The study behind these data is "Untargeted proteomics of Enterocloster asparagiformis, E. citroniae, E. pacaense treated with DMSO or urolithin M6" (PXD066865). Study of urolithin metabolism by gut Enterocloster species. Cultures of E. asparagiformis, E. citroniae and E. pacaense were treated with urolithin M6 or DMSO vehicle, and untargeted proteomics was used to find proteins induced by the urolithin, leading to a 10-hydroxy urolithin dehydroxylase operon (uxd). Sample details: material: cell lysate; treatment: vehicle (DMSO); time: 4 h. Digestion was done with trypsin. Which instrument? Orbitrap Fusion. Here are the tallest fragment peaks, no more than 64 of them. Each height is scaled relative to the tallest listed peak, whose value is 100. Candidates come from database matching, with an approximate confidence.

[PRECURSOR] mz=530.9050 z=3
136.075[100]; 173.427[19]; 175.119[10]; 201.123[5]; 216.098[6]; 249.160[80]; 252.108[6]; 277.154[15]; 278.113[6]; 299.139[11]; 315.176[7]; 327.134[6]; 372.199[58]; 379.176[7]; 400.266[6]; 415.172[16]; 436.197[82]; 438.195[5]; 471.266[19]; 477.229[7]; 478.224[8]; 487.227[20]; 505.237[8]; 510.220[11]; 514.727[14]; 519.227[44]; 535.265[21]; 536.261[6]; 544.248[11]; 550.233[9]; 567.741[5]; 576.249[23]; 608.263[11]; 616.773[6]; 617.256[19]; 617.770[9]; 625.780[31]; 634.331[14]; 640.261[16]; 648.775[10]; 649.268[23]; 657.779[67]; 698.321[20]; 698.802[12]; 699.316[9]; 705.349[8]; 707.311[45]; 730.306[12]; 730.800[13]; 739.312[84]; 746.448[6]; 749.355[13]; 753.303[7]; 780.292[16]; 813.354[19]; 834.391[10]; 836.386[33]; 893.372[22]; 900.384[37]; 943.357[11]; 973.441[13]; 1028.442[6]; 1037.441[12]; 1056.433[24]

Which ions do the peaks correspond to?
136.075: Y immonium
739.312: y12²⁺
436.197: y4
249.160: a2
657.779: y11²⁺
372.199: y4-CH4SO
707.311: y12-CH4SO²⁺
519.227: y9²⁺
900.384: y8
836.386: y8-CH4SO
625.780: y11-CH4SO²⁺
1056.433: b8
649.268: y11-NH3²⁺
576.249: y10²⁺
893.372: b7
535.265: y5
487.227: y9-CH4SO²⁺
698.321: y6
471.266: y5-CH4SO
813.354: y7
415.172: internal-YNH
277.154: b2
634.331: y6-CH4SO
749.355: y7-CH4SO
730.800: y12-NH3²⁺
973.441: y9-CH4SO
1037.441: y9
730.306: y12-H2O²⁺
544.248: y10-CH4SO²⁺
510.220: y9-H2O²⁺
299.139: internal-YY-CO
175.119: y1
648.775: y11-H2O²⁺
379.176: y3
315.176: y3-CH4SO
1028.442: a8
252.108: internal-NH
327.134: internal-YY
278.113: internal-YN
567.741: y10-NH3²⁺

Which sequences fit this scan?
#1 IYYNHSDYVGGM(ox)R	firm

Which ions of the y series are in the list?
y1, y3, y4, y5, y6, y7, y8, y9, y10, y11 and y12.

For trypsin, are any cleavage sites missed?
No.

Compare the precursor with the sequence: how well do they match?
The theoretical value, m/z 530.9050, yields a relative error of -0.1 ppm.

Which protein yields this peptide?
Large ribosomal subunit protein uL13 (rplM, A0A3E2V8N2, Enterocloster citroniae), residues 73 to 85; the same sequence is also encoded elsewhere (other genes: 1).